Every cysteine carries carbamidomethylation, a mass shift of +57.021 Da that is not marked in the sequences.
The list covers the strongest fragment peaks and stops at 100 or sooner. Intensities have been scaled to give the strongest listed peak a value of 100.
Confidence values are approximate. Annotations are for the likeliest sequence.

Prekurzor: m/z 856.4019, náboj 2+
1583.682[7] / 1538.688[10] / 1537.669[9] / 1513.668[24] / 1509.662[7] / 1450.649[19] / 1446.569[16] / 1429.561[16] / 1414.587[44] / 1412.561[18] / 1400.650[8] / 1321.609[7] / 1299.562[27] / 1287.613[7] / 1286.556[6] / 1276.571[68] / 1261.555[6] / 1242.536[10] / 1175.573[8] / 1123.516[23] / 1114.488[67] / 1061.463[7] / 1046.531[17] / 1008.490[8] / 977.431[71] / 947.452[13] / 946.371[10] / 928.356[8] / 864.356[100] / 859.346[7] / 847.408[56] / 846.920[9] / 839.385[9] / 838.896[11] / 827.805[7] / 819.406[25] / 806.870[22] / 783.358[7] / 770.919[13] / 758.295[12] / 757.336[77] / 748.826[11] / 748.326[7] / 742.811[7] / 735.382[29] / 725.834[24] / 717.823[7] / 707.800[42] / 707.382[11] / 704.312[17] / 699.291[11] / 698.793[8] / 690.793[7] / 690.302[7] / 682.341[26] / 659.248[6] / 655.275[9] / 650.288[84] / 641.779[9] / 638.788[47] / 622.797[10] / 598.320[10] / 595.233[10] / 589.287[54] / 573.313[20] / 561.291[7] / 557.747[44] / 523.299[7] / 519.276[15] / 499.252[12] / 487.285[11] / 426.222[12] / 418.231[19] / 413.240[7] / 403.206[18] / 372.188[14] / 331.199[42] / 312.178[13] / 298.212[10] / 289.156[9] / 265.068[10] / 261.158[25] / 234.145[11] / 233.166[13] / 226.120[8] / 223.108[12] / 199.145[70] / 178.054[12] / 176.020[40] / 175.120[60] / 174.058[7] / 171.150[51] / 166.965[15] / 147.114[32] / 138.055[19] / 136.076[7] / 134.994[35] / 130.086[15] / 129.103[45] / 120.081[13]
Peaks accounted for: Imm-Y (136.08); a2 (171.15); y1 (175.12); b2 (199.15); b3 (298.21); y2 (312.18); b4 (413.24); y3 (426.22); y8++ (557.75); y4 (589.29); b6 (598.32); y10-NH3++ (641.78); y10++ (650.29); y11-H2O++ (698.79); y11-NH3++ (699.29); y5 (704.31); a7 (707.38); y11++ (707.80); b7 (735.38); y12-H2O++ (748.33); y12-NH3++ (748.83); y12++ (757.34); y13++ (806.87); precursor-H2O++ (847.41); y6 (864.36); y7 (977.43); b9 (1008.49); y8 (1114.49); b10 (1123.52); y9 (1242.54); y10 (1299.56); b12 (1400.65); y11 (1414.59); y12 (1513.67); b13 (1537.67)
Possible identities:
1) VVVDGQHLCDYNHR (90%)
Modifications: only the fixed ones
Elemental formula: C72H110N24O23S
Monoisotopic mass: 1710.7896 Da
Mass error: -0.2 ppm
Bonds covered: 13 of 13
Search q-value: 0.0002

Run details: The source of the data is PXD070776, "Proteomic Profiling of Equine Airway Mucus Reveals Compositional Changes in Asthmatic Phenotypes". The sample is from Equus caballus. Alcian Blue precipitation of mucus from cell-free BALF, resolubilisation, dialysis, FASP with Lys-C/trypsin digestion, C18 StageTip desalting; nano-LC (PepMap C18, 50 cm) on Q Exactive HF, data-dependent top-15, label-free quantification. Sample conditions: material: airway mucus from bronchoalveolar lavage fluid; extract: Alcian Blue precipitated mucus pellet, FASP tryptic digest. Proteolysis: trypsin. MS/MS on Q Exactive HF, fragmentation by HCD.